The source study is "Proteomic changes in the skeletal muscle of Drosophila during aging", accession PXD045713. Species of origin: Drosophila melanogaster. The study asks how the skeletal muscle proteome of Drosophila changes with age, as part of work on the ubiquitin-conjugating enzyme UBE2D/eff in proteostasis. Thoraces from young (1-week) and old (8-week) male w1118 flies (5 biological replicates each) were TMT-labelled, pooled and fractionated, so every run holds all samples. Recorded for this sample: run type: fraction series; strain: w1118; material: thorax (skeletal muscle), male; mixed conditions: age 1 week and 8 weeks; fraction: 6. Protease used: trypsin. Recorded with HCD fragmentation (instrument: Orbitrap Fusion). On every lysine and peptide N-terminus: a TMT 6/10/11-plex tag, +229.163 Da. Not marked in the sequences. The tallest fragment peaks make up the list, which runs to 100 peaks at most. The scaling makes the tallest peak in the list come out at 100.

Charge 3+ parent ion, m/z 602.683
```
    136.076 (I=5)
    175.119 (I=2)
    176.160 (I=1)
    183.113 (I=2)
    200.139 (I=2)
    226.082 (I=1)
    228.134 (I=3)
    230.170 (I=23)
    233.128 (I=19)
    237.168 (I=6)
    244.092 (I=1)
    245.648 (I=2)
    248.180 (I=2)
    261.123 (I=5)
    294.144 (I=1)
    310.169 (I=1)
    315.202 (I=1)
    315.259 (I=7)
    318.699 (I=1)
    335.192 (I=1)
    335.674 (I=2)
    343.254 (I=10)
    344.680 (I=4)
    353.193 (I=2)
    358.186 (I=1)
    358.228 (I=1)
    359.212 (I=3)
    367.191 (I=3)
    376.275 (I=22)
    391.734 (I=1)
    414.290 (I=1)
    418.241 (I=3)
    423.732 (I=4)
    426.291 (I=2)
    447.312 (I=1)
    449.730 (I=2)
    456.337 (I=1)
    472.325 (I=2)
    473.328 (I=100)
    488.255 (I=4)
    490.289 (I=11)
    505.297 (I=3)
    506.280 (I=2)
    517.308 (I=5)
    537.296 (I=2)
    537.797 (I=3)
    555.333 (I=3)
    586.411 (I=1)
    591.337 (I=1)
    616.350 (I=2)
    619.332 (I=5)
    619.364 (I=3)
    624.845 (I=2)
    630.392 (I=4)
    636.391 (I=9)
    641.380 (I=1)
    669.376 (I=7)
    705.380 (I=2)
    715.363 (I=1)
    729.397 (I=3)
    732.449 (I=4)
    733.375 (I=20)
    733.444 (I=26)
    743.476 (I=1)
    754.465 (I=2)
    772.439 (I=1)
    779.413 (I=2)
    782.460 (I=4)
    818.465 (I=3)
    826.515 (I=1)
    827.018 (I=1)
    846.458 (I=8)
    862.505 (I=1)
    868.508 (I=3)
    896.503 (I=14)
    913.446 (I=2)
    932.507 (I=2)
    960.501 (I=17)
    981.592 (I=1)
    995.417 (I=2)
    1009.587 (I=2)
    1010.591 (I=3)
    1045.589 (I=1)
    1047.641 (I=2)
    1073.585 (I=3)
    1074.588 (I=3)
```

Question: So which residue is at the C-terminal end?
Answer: Lysine, written K.

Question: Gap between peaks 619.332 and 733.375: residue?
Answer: Measured gap 114.043 versus residue mass 114.043: a match to asparagine (N).

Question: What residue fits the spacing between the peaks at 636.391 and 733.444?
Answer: With a residue mass of 97.053, proline (P) matches the gap of 97.053.

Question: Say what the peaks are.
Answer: y1 at 376.275 | y2 at 473.328 | y2^2 at 237.168 | y3 at 636.391 | y3^2 at 318.699 | y4 at 733.444 | b1 at 343.254 | b2 at 490.289 | b3 at 619.332 | b4 at 733.375 | b5 at 846.458 | b6 at 960.501 | b7 at 1073.585 | y3-17 at 619.364 | b2-64 at 426.291 | b3-64 at 555.333 | b4-64 at 669.376 | b4-18 at 715.363 | b5-64 at 782.460 | b6-64 at 896.503 | b7-64 at 1009.587 | a1 at 315.259 | a3 at 591.337 | a4 at 705.380 | a5 at 818.465 | a6 at 932.507 | a7 at 1045.589 | internal-NL-28 at 200.139 | internal-EN-18 at 226.082 | internal-NL at 228.134 | internal-PY-28 at 233.128 | internal-EN at 244.092 | internal-PY at 261.123 | imm(Y) at 136.076 | intact tag at 230.170 | b7-64 iso1 at 1010.591 | b7 iso1 at 1074.588

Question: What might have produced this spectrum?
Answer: IM[Oxidation]ENLNLPYPK (confidence 90%)